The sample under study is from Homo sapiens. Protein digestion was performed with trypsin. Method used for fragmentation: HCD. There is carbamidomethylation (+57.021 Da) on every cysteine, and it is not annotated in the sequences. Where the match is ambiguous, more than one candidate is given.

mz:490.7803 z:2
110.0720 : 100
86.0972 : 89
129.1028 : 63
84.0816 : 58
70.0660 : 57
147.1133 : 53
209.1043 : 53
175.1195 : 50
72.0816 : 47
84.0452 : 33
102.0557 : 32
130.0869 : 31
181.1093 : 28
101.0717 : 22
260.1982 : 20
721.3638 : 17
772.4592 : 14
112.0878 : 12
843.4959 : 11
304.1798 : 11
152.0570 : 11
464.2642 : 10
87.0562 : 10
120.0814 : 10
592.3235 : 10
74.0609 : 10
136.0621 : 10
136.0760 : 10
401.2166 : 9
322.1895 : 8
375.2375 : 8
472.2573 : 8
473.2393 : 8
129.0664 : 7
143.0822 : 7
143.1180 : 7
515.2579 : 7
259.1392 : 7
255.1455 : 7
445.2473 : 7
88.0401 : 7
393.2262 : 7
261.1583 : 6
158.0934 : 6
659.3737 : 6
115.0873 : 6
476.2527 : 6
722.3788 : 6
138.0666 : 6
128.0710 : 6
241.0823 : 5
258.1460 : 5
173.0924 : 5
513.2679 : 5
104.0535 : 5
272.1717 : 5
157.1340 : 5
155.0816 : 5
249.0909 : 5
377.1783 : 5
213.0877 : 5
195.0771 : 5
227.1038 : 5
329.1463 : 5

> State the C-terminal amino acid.
Lysine [K].

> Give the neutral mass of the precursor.
Multiplying (m/z − 1.00728) by 2 gives a neutral mass of 979.546 Da.

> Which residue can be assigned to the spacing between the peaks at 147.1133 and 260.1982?
The residue mass of leucine or isoleucine (L/I) is 113.0841, which matches the gap of 113.0849.

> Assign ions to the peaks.
147.1133 is y1 +K; 260.1982 is y2 +I; 659.3737 is y6; 772.4592 is y7 +L; 843.4959 is y8 +A; 209.1043 is b2 +HA; 322.1895 is b3 +L; 393.2262 is b4 +A; 464.2642 is b5 +A; 592.3235 is b6 +Q; 721.3638 is b7 +E; 129.1028 is y1-18; 130.0869 is y1-17; 304.1798 is b3-18; 181.1093 is a2; 115.0873 is internal AA-28; 143.0822 is internal AA; 329.1463 is internal AQE; 84.0452 is imm. E-18; 84.0816 is imm. K-17; 86.0972 is imm. L/I; 101.0717 is imm. Q; 102.0557 is imm. E; 110.0720 is imm. H

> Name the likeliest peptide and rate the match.
#1 HALAAQEIK: very high

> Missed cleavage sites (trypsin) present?
No site was missed.

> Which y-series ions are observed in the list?
y1, y2, y6, y7 and y8.

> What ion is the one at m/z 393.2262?
m/z 393.2262 corresponds to b4, i.e. the first 4 residues (HALA), charge 1+.

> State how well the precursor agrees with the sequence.
Error +1.0 ppm vs. calculated m/z 490.7798.